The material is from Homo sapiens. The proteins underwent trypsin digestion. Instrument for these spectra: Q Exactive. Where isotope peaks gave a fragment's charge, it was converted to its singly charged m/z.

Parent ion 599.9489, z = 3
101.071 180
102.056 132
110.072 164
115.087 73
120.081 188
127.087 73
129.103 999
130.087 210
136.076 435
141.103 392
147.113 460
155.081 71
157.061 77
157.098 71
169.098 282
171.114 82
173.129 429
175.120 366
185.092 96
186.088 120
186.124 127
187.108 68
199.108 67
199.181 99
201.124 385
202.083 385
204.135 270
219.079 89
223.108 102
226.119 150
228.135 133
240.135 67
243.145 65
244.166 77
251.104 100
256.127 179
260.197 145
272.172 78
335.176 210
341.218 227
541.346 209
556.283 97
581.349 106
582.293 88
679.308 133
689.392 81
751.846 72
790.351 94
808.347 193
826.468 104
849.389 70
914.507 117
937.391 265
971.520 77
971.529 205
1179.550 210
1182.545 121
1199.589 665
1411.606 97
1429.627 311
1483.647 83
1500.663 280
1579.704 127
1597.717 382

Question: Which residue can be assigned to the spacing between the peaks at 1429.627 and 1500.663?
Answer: The difference is 71.036, which corresponds to alanine (A), residue mass 71.037.

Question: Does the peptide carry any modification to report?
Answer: No, none to report.

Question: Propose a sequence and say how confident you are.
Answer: ISPASYNKEESEQMGK (confidence 99%)

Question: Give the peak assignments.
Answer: imm. Q at 101.071; imm. E at 102.056; y1-H2O at 129.103; y1-NH3 at 130.087; imm. Y at 136.076; y1 at 147.113; a2 at 173.129; y2-H2O at 186.124; y2-NH3 at 187.108; b2 at 201.124; y2 at 204.135; int(SPA) at 256.127; y3 at 335.176; y6 at 679.308; y7 at 808.347; y8 at 937.391; y12-H2O at 1411.606; y12 at 1429.627; y13-NH3 at 1483.647; y13 at 1500.663; y14-H2O at 1579.704; y14 at 1597.717

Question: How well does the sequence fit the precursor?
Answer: From the calculated m/z, 599.9490, an error of -0.1 ppm follows.

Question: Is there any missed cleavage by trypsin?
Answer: Cleavage was missed after K8, for a total of 1.